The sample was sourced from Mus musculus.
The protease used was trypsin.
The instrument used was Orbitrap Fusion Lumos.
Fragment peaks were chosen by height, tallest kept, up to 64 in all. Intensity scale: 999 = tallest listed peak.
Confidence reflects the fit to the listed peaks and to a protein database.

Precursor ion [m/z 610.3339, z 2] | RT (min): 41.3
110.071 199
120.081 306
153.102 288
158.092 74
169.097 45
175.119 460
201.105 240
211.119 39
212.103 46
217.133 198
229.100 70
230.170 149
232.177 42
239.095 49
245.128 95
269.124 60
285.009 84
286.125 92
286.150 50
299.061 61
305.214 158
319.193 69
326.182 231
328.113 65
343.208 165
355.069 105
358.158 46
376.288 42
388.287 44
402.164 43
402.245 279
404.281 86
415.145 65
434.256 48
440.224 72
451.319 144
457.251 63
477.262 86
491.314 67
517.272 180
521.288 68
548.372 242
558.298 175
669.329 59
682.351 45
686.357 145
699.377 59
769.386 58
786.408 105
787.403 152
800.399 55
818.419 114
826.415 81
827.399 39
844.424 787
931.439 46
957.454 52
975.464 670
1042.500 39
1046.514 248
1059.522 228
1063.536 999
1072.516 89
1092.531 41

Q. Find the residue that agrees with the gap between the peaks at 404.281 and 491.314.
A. A gap of 87.033 fits serine (S), residue mass 87.032.

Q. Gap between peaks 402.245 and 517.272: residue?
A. For a gap of 115.027, the match is aspartate (D), with residue mass 115.027.

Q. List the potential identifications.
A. [TMTpro]-VSPDDVQR
Conf.: 99%

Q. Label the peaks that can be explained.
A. 158.092 -> y1-NH3; 175.119 -> y1; 286.150 -> y2-NH3; 305.214 -> cleaved tag; 376.288 -> a1; 402.245 -> y3; 404.281 -> b1; 491.314 -> b2; 517.272 -> y4; 818.419 -> b5

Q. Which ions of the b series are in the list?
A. b1, b2 and b5.

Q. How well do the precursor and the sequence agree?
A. Using the theoretical m/z of 610.3337, one obtains an error of +0.3 ppm.

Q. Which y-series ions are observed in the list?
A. y1, y3 and y4.

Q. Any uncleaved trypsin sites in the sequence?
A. Zero missed sites.